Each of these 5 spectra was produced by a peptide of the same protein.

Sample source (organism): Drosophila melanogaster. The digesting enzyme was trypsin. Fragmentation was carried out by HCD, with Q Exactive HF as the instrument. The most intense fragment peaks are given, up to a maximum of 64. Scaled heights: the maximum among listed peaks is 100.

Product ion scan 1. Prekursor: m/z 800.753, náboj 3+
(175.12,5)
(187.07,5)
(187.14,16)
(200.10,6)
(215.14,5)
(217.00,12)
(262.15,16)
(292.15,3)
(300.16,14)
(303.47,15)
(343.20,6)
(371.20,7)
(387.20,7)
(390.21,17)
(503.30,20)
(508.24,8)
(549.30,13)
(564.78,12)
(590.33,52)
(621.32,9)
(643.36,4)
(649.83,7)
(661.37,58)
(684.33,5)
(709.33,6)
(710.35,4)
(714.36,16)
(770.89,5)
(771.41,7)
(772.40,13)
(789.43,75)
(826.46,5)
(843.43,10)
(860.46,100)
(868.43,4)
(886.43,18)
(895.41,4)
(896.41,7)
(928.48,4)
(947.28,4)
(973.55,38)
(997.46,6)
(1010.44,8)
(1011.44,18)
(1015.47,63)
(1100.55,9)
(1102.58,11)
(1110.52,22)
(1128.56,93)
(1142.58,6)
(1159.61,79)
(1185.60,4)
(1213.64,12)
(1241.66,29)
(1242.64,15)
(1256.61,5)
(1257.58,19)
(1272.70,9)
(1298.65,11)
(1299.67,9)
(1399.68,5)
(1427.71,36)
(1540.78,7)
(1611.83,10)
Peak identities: 175.12 [y1], 187.07 [internal GE], 200.10 [internal AQ], 262.15 [y2], 300.16 [internal IGE], 371.20 [internal GELA], 387.20 [b3], 390.21 [y3], 503.30 [y4], 508.24 [b9^2+], 564.78 [b10^2+], 590.33 [y5], 621.32 [b11^2+], 643.36 [y6-H2O], 649.83 [b12^2+], 661.37 [y6], 714.36 [b13^2+], 770.89 [b14^2+], 772.40 [y7-NH3], 789.43 [y7], 843.43 [y8-NH3], 860.46 [y8], 868.43 [b8-H2O], 886.43 [b8], 973.55 [y9], 997.46 [b9-H2O], 1015.47 [b9], 1100.55 [a10], 1102.58 [y10], 1128.56 [b10], 1142.58 [y11-NH3], 1159.61 [y11], 1241.66 [b11], 1272.70 [y12], 1298.65 [b12], 1427.71 [b13], 1540.78 [b14], 1611.83 [b15]
Rank 1: ETRPLSSDELIGELAQASLQSR
Estimated probability: 0.99
Also possible: none

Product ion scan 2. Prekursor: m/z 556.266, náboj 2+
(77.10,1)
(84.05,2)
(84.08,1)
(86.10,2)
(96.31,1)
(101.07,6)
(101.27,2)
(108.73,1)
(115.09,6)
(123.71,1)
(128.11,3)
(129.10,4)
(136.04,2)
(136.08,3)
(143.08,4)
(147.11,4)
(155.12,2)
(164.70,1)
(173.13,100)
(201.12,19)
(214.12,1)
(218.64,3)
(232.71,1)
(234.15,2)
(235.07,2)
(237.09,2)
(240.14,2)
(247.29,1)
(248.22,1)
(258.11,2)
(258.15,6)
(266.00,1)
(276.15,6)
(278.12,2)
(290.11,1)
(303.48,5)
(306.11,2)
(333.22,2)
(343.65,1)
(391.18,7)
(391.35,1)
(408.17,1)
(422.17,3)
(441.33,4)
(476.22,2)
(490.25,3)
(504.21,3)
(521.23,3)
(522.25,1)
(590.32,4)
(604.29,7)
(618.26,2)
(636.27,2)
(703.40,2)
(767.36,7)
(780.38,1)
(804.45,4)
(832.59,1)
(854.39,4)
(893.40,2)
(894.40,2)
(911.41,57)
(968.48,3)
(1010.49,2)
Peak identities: 84.05 [imm E-H2O], 84.08 [imm K-NH3], 129.10 [y1-H2O], 136.08 [imm Y], 147.11 [y1], 173.13 [a2], 201.12 [b2], 214.12 [internal NV], 240.14 [b3-H2O], 258.15 [b3], 276.15 [y2], 278.12 [internal YN], 391.18 [y3], 422.17 [internal GSYN], 490.25 [y4], 604.29 [y5], 767.36 [y6], 854.39 [y7], 893.40 [y8-H2O], 894.40 [y8-H2O iso1], 911.41 [y8], 1010.49 [y9]
Rank 1: TVGSYNVDEK
Estimated probability: 0.99
Also possible: none

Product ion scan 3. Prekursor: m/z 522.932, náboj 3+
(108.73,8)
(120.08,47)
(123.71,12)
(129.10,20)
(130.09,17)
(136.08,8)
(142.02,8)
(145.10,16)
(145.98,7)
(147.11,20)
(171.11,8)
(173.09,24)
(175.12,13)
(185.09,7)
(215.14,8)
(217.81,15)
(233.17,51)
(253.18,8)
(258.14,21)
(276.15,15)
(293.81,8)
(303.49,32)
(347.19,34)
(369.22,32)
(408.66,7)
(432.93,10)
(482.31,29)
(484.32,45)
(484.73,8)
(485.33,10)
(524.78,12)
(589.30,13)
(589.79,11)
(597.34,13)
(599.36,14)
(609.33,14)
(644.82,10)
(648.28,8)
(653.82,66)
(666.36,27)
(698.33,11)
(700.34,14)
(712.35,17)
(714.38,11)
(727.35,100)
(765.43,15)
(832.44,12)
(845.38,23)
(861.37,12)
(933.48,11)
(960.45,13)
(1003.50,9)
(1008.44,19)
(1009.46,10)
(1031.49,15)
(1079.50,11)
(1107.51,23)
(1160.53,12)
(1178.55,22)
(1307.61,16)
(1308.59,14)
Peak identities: 120.08 [imm F], 129.10 [y1-H2O], 130.09 [y1-NH3], 136.08 [imm Y], 147.11 [y1], 233.17 [a2], 258.14 [y2-H2O], 276.15 [y2], 347.19 [y3], 524.78 [y9^2+], 589.30 [y10^2+], 609.33 [y5], 644.82 [y11-H2O^2+], 653.82 [y11^2+], 727.35 [y12^2+]
Rank 1: IFEERGPEYVAEK
Estimated probability: 0.99
Also possible: none

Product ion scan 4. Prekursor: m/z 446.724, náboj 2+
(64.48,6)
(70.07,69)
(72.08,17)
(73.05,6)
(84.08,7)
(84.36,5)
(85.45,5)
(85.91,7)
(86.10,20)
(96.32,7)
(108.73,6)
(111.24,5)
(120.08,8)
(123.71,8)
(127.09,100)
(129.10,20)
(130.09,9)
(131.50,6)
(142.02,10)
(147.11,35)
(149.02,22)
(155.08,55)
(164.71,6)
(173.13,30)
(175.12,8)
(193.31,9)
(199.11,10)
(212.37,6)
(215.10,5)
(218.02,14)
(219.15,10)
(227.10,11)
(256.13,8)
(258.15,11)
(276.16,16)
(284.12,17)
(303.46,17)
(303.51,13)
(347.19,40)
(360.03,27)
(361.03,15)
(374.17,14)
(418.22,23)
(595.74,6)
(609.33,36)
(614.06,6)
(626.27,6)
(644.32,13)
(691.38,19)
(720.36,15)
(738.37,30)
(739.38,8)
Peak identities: 70.07 [imm P], 72.08 [imm V], 84.08 [imm K-NH3], 127.09 [a2], 129.10 [y1-H2O], 130.09 [y1-NH3], 147.11 [y1], 155.08 [b2], 199.11 [internal PE-CO], 227.10 [internal PE], 256.13 [a3], 258.15 [y2-H2O], 276.16 [y2], 284.12 [b3], 347.19 [y3], 418.22 [y7^2+], 609.33 [y5], 720.36 [y6-H2O], 738.37 [y6]
Rank 1: GPEYVAEK
Estimated probability: 0.99
Also possible: none

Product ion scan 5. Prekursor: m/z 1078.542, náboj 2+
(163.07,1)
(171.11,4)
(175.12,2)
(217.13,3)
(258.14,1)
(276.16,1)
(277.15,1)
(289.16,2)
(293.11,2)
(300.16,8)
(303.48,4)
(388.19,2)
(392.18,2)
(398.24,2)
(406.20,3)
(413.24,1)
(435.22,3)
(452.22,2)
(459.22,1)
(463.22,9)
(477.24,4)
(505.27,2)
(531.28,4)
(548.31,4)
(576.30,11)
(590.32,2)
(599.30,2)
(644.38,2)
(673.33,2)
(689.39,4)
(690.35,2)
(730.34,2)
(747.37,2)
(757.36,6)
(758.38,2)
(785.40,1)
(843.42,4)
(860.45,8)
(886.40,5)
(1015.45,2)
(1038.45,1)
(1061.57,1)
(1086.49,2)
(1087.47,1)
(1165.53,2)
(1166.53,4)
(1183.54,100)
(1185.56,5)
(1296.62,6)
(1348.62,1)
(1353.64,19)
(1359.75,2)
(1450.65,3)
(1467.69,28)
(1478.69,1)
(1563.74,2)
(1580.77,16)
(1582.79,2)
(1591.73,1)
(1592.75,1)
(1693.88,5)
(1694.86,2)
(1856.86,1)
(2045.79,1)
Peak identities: 171.11 [b2], 175.12 [y1], 277.15 [internal YL], 289.16 [y2], 293.11 [internal EY], 300.16 [b3], 388.19 [internal EYL-H2O], 392.18 [internal VEY], 398.24 [internal LING], 406.20 [internal EYL], 435.22 [a4], 463.22 [b4], 505.27 [internal VEYL], 548.31 [a5], 576.30 [b5], 599.30 [y4], 689.39 [b6], 757.36 [y6], 843.42 [b8-NH3], 860.45 [b8], 886.40 [y7], 1015.45 [y8], 1086.49 [y9], 1165.53 [y10-H2O], 1183.54 [y10], 1296.62 [y11], 1353.64 [y12], 1450.65 [y13-NH3], 1467.69 [y13], 1563.74 [y14-NH3], 1580.77 [y14]
Rank 1: AVEYLINGIPAEEGTFYNR
Estimated probability: 0.99
Also possible: none

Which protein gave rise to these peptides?
UV excision repair protein RAD23 (Rad23, Q9XZE0).

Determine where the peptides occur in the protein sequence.
IFEERGPEYVAEK (30-42), GPEYVAEK (35-42), TVGSYNVDEK (57-66), ETRPLSSDELIGELAQASLQSR (127-148), AVEYLINGIPAEEGTFYNR (190-208).

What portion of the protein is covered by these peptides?
64 of 414 residues; coverage 15%.